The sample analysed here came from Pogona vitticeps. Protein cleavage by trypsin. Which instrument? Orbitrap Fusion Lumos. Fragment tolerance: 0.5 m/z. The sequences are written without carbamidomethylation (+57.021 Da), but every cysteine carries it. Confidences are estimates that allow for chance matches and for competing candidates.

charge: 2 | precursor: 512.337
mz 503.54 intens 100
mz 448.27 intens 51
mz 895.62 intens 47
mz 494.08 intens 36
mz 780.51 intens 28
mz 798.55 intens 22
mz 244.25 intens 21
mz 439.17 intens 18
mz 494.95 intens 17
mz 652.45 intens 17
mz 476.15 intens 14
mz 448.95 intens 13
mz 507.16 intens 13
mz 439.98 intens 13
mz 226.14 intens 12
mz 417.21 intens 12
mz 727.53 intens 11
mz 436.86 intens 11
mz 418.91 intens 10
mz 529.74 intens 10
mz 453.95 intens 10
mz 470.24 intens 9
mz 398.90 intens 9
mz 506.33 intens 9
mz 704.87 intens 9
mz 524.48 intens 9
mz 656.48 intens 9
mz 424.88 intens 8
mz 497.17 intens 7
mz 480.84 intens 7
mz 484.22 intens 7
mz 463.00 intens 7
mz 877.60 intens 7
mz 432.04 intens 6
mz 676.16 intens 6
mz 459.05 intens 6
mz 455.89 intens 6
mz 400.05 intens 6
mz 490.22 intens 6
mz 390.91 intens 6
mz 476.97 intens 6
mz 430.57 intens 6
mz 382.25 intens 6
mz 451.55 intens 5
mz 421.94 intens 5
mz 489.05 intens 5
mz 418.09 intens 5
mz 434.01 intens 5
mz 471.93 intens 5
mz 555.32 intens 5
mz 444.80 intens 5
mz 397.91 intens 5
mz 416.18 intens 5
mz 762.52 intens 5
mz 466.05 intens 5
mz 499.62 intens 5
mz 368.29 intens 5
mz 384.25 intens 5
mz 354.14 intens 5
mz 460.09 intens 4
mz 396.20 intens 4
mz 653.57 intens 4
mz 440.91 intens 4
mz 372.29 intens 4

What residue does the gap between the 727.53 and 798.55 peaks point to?
For a gap of 71.02, the match is alanine (A), with residue mass 71.04.

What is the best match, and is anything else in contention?
KPAAGVKKPK (prob. 99%)

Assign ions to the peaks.
- parent-H2O²⁺, 503.54
- y9²⁺, 448.27
- y9, 895.62
- b8, 780.51
- y8, 798.55
- y2, 244.25
- b7, 652.45
- b2, 226.14
- y7, 727.53
- b6-H2O, 506.33
- b6, 524.48
- y6, 656.48
- b9, 877.60
- b8-H2O, 762.52
- b4, 368.29
- b7 M+1, 653.57
- y3, 372.29

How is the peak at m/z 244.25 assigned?
Identity of m/z 244.25: y2 - the last 2 residues (PK), charge 1+.